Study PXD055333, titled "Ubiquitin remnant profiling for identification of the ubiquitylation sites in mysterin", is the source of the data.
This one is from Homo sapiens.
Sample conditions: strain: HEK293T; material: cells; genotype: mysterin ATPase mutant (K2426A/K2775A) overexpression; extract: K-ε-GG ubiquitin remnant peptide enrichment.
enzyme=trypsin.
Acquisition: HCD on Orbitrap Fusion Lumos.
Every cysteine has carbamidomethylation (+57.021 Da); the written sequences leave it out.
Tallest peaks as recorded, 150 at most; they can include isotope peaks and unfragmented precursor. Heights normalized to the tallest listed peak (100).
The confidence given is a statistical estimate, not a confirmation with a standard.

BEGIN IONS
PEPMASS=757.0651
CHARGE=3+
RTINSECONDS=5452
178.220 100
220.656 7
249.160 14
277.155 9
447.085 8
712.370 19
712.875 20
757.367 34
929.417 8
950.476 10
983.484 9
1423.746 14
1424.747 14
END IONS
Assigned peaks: a2+ = 249.160; b2+ = 277.155; y11++ = 712.370; y11++ 13C = 712.875; y8+ = 983.484; y11+ = 1423.746; y11+ 13C = 1424.747
Sequence: YLNWIGVPTK[+114.0429]VFNVGEYR (0.60) / none of these (0.40)
Measured neutral mass: 2268.173 Da